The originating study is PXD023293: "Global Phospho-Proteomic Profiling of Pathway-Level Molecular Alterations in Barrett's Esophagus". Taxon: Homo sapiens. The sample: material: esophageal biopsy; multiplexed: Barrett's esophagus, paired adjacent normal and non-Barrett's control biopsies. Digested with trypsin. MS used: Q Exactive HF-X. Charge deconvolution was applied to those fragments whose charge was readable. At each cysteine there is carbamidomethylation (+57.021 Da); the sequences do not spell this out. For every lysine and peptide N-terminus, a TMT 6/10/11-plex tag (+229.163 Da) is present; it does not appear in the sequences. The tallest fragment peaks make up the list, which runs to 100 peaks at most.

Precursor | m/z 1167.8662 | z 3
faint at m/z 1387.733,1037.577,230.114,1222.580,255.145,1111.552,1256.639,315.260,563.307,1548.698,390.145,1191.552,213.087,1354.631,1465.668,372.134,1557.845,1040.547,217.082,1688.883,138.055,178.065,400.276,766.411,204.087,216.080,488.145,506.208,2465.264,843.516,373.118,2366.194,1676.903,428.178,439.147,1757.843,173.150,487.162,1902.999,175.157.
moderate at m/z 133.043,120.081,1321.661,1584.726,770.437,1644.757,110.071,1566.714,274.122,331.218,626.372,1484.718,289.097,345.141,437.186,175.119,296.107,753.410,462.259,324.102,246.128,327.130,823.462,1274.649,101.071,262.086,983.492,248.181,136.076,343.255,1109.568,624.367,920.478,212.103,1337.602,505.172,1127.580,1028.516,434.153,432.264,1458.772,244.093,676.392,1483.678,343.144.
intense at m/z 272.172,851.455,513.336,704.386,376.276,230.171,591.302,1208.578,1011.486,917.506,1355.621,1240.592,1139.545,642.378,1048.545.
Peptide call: TMELFCQTDQTCICYLCMFQEHK [confident, 99%]
Elemental formula: C144[13C]8H235N35[15N]2O45S6
Theoretical neutral mass: 3500.5771 Da
Matched intensity: 75%
Bonds covered: 22 of 22
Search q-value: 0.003
Protein: Tripartite motif-containing protein 29 (TRIM29, Q14134)
Position in protein: 231-253
Taxon: Homo sapiens
Order not shown by the fragments: none
Matched peaks: [(101.071, "imm Q"), (110.071, "imm H"), (120.081, "imm F"), (133.043, "imm C(cam)"), (136.076, "imm Y"), (212.103, "internal QT-H2O"), (217.082, "internal TD"), (230.114, "internal QT"), (230.171, "cleaved tag"), (244.093, "internal DQ"), (246.128, "internal CI-CO"), (262.086, "internal TC"), (274.122, "internal CI"), (289.097, "internal CQ"), (296.107, "internal CY-CO"), (324.102, "internal CY"), (327.130, "internal QTD-H2O"), (331.218, "b1"), (345.141, "internal QTD"), (372.134, "internal CQT-H2O"), (376.276, "y1"), (390.145, "internal CQT"), (434.153, "internal CIC"), (437.186, "internal ICY"), (439.147, "internal CMF"), (462.259, "b2"), (505.172, "internal CQTD"), (513.336, "y2"), (563.307, "a3"), (591.302, "b3"), (624.367, "y3-H2O"), (642.378, "y3"), (676.392, "a4"), (704.386, "b4"), (753.410, "y4-NH3"), (770.437, "y4"), (823.462, "a5"), (851.455, "b5"), (917.506, "y5"), (983.492, "a6"), (1011.486, "b6"), (1048.545, "y6"), (1111.552, "a7"), (1139.545, "b7"), (1191.552, "y7-NH3"), (1208.578, "y7"), (1222.580, "b8-H2O"), (1240.592, "b8"), (1321.661, "y8"), (1337.602, "b9-H2O"), (1355.621, "b9"), (1465.668, "b10-H2O"), (1483.678, "b10"), (1484.718, "y9"), (1566.714, "b11-H2O"), (1584.726, "b11"), (1644.757, "y10"), (1757.843, "y11")]